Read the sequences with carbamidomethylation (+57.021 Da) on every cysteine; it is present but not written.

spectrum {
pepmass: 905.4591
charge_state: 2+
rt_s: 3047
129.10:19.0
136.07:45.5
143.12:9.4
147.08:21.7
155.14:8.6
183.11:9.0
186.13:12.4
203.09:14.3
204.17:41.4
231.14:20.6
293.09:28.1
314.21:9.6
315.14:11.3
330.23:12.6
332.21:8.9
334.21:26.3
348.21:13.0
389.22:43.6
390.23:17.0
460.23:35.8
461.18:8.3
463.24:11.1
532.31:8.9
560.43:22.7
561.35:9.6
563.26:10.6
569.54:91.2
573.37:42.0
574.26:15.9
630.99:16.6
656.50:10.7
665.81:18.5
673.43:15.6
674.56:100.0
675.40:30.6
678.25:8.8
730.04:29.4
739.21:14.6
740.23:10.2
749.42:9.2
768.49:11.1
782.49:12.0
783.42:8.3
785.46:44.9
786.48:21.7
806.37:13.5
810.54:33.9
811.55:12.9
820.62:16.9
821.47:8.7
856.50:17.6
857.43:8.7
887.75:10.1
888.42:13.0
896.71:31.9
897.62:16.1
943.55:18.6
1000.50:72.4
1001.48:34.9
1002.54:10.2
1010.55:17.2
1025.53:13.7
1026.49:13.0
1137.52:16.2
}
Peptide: GLYEPIHGSAPDIAGQGK
Certainty: 99%
Mods: none | Formula: C80H124N22O26 | Monoisotopic mass: 1808.9057 Da | Error: -1.1 ppm | Intensity explained: 69% | Precursor neutral mass: 1808.904 Da
Peak labels: 147.08 (y1); 204.17 (y2); 332.21 (y3); 389.22 (y4); 460.23 (y5); 573.37 (y6); 785.46 (y8); 856.50 (y9); 943.55 (y10); 1000.50 (y11); 1137.52 (y12); 569.54 (y12 2+); 674.56 (y14 2+); 820.62 (y16 2+); 334.21 (b3); 463.24 (b4); 673.43 (b6); 810.54 (b7); 1025.53 (b10); 129.10 (y1-H2O); 186.13 (y2-H2O); 314.21 (y3-H2O); 143.12 (a2); 532.31 (a5); 782.49 (a7); 560.43 (b5 or y12-H2O 2+); 896.71 (prec-H2O 2+); 136.07 (imm(Y)); 461.18 (y5 13C); 574.26 (y6 13C); 786.48 (y8 13C); 811.55 (b7 13C); 857.43 (y9 13C); 1001.48 (y11 13C)

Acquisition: Species listed for the study: Rhizobium sp. Leaf68 and Sphingomonas sp. Leaf257. Protease used: trypsin. Mass spectrometer Orbitrap Fusion, fragmentation HCD. Fragments were measured at unit resolution, so match them within 0.5 m/z.